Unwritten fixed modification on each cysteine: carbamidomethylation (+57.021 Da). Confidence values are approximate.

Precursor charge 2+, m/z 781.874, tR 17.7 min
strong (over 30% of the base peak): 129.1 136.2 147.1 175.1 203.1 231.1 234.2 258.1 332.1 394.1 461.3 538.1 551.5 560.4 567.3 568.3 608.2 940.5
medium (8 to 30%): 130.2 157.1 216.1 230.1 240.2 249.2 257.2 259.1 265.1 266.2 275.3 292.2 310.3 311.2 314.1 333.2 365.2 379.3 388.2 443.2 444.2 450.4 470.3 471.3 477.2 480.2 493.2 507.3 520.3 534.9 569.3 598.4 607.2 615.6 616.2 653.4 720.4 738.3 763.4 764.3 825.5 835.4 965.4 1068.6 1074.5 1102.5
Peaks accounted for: y(1) = 147.1, y(2) = 234.2, y(4) = 461.3, y(5) = 598.4, y(7) = 825.5, y(8) = 940.5, y(9) = 1068.6, y(9)++ = 534.9, b(2) = 203.1, b(3) = 332.1, b(6) = 738.3, b(8) = 965.4, b(9) = 1102.5, y(1)-H2O = 129.1, y(2)-H2O = 216.1, b(3)-H2O = 314.1, b(4)-H2O = 477.2, b(6)-H2O = 720.4, b(7)-NH3 = 835.4, a(2) = 175.1, a(9) = 1074.5, immonium Y = 136.2
Proposed sequence: SDEYKDNLHQVSK
Probability correct: 99%
Elemental formula: C66H103N19O25
Calculated mass: 1561.7372 Da
Explained intensity: 40%
Peptide ends: one end was not made by the enzyme
Order not fixed by the main ion series: S1-D2, N7-L8, Q10-V11

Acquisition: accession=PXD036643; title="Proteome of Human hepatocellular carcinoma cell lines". Sample origin: Homo sapiens. Experimental condition: run type: fraction series; strain: HCCLM3; material: cultured cells; health: hepatocellular carcinoma; medium: DMEM with 10% fetal bovine serum; extract: whole-cell lysate tryptic peptides, high-pH reversed-phase fractionated; fraction: 1. Peptides were generated by digestion with trypsin. Which instrument and fragmentation? Q Exactive HF and HCD. Fragment masses are of low resolution, good to about 0.5 m/z.